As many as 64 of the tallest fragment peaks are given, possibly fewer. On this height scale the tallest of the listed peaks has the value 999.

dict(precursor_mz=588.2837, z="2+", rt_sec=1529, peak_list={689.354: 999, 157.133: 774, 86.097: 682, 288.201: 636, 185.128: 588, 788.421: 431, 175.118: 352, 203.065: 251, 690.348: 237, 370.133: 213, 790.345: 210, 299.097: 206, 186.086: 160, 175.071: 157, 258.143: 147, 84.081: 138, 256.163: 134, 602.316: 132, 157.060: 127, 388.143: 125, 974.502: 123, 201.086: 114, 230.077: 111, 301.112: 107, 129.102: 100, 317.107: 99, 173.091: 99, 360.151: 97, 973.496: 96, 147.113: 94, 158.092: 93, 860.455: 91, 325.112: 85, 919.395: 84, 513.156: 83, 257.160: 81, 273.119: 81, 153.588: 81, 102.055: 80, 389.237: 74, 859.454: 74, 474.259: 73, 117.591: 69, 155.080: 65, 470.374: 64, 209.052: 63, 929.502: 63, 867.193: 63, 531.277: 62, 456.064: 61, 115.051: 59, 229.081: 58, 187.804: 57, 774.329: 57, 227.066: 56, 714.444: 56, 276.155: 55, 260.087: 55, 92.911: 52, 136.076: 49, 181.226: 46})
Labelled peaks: y1 +R (175.118), y2 +L (288.201), y5 +AQD (602.316), y6 +S (689.354), y7 +V (788.421), y8 +A (859.454), y10 +GG (973.496), b2 +SD (203.065), b3 +G (260.087), b4 +G (317.107), b5 +A (388.143), y1-NH3 (158.092), b4-H2O (299.097), b5-H2O (370.133), a2 (175.071), a5 (360.151), internal GG (115.051), internal GGA (186.086), internal DGG (230.077), internal AVS (258.143), internal DGGA (301.112), immonium L/I (86.097)
Likeliest peptide: SDGGAVSAQDLR
How sure: firm, 99%
Also possible: none close
Modifications: none
Formula: C46H78N16O20
Theoretical neutral mass: 1174.5578 Da
Error: -4.2 ppm
Matched intensity: 54%
Protein's organism: Nitrospira moscoviensis
Stretches of unproven order: S1-D2, A8-D10

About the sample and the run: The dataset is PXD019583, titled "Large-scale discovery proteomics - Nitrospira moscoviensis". The sample is from Nitrospira moscoviensis. Sample details: run type: fraction series; strain: M-1; genome: NZ_CP011801.1; material: cells; medium: NOB mineral salts medium with nitrite; setting: membrane bioreactor, steady state; extract: soluble protein fraction, high pH reversed-phase fractionated; fraction: high pH fraction 1. Digested with trypsin. The mass spectrometer used for acquisition was Q Exactive.